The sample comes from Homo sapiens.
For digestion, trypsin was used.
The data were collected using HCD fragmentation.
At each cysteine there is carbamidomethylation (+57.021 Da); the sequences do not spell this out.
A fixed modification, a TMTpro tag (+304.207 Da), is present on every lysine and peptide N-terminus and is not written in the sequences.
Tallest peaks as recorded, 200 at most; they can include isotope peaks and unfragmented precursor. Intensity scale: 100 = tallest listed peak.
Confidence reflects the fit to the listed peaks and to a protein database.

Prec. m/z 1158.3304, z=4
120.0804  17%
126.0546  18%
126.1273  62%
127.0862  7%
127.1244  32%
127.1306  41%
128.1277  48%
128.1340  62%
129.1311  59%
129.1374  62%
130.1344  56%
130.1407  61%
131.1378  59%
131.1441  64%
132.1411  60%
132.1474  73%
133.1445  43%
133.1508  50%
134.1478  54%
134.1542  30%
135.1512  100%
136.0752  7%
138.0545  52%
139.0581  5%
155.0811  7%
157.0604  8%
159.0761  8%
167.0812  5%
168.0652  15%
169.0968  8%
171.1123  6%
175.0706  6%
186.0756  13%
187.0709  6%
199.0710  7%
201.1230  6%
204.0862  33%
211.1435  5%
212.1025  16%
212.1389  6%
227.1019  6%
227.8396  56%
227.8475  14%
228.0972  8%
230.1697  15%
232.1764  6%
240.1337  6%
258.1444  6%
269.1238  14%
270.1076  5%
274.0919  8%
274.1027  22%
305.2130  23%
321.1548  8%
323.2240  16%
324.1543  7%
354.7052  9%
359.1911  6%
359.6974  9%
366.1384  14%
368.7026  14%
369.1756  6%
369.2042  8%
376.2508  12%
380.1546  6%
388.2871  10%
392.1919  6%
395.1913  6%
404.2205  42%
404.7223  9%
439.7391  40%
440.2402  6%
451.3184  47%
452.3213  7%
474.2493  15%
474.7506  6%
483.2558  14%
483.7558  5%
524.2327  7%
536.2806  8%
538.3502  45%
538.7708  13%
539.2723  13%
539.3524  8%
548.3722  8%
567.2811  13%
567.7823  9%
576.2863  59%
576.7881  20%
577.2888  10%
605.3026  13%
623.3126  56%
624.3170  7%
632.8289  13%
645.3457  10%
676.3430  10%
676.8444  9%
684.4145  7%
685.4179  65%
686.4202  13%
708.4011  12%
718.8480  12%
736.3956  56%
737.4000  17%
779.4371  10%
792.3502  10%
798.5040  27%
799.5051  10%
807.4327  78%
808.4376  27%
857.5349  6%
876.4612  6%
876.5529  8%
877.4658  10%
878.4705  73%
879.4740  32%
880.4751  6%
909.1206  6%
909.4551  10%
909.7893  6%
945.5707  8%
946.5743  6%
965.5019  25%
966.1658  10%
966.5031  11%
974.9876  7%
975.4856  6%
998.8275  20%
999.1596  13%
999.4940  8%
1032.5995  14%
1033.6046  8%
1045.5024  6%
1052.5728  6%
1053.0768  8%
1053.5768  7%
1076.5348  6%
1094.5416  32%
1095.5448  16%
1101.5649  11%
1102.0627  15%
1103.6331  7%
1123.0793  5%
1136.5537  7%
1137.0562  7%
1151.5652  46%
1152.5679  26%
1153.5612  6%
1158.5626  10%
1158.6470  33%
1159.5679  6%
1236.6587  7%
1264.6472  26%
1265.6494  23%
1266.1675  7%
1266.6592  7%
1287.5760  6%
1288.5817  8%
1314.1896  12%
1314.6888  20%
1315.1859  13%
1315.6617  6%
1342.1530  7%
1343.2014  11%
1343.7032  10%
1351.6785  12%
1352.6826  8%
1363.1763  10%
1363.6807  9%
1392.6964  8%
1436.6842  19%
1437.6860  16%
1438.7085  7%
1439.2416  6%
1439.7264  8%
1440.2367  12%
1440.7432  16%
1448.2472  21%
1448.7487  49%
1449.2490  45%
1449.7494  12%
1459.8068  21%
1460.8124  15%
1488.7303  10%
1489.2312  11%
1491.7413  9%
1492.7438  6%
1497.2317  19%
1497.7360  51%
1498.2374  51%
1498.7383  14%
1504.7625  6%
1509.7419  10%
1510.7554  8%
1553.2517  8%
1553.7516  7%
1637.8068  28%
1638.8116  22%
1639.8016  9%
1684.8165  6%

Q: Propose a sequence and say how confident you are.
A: ACSLAASEGLSSAQPNGPPEAEPRPPQS[Phospho]PASTASFIFSK 95%

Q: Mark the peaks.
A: imm. F = 120.0804, reporter = 126.1273, internal GP-CO = 127.0862, reporter = 127.1244, reporter = 127.1306, reporter = 128.1277, reporter = 128.1340, reporter = 129.1311, reporter = 129.1374, reporter = 130.1344, reporter = 130.1407, reporter = 131.1378, reporter = 131.1441, reporter = 132.1411, reporter = 132.1474, reporter = 133.1445, reporter = 133.1508, reporter = 134.1478, reporter = 134.1542, reporter = 135.1512, internal GP = 155.0811, internal SS-H2O = 157.0604, internal AS = 159.0761, internal PA = 169.0968, internal GL = 171.1123, internal SS = 175.0706, internal EG = 187.0709, internal SL = 201.1230, internal PN = 212.1025, internal PE = 227.1019, internal GLS-H2O = 240.1337, internal GLS = 258.1444, internal PNG = 269.1238, internal SEG = 274.1027, whole tag = 305.2130, internal PPE = 324.1543, internal LSSA = 359.1911, b1 = 376.2508, internal PPEA = 395.1913, y1 = 451.3184, y1 isotope = 452.3213, internal PPEAE = 524.2327, b2 = 536.2806, y2 = 538.3502, y2 isotope = 539.3524, b3-H2O = 605.3026, b3 = 623.3126, b3 isotope = 624.3170, y3 = 685.4179, y3 isotope = 686.4202, a4 = 708.4011, b4 = 736.3956, b4 isotope = 737.4000, a5 = 779.4371, y4 = 798.5040, y4 isotope = 799.5051, b5 = 807.4327, b5 isotope = 808.4376, y14-H3PO4^2+ = 877.4658, b6 = 878.4705, b6 isotope = 879.4740, b6 2nd isotope = 880.4751, y22^3+ = 909.1206, y22^3+ isotope = 909.4551, y22^3+ 2nd isotope = 909.7893, y5 = 945.5707, y5 isotope = 946.5743, b7 = 965.5019, b7 isotope = 966.5031, y15^2+ = 974.9876, y15^2+ isotope = 975.4856, y6 = 1032.5995, y6 isotope = 1033.6046, y17-H3PO4^2+ = 1052.5728, y17-H3PO4^2+ isotope = 1053.0768, y17-H3PO4^2+ 2nd isotope = 1053.5768, b8-H2O = 1076.5348, b8 = 1094.5416, b8 isotope = 1095.5448, y17^2+ = 1101.5649, y17^2+ isotope = 1102.0627, y7 = 1103.6331, b9 = 1151.5652, b9 isotope = 1152.5679, b9 2nd isotope = 1153.5612, a10 = 1236.6587, b10 = 1264.6472, b10 isotope = 1265.6494, b10 2nd isotope = 1266.6592, y22-H3PO4^2+ = 1314.1896, y22-H3PO4^2+ isotope = 1314.6888, y22-H3PO4^2+ 2nd isotope = 1315.1859, b11 = 1351.6785, b11 isotope = 1352.6826, y22^2+ = 1363.1763, y22^2+ isotope = 1363.6807, b12 = 1438.7085, y25-H3PO4^2+ = 1448.2472, y25-H3PO4^2+ isotope = 1448.7487, y25-H3PO4^2+ 2nd isotope = 1449.2490, y25-H3PO4^2+ 3rd isotope = 1449.7494, y11 = 1459.8068, y11 isotope = 1460.8124, y25-NH3^2+ = 1488.7303, y25-NH3^2+ isotope = 1489.2312, b13-H2O = 1491.7413, b13-H2O isotope = 1492.7438, y25^2+ = 1497.2317, y25^2+ isotope = 1497.7360, y25^2+ 2nd isotope = 1498.2374, y25^2+ 3rd isotope = 1498.7383, b13 = 1509.7419, b13 isotope = 1510.7554, b14 = 1637.8068, b14 isotope = 1638.8116, b14 2nd isotope = 1639.8016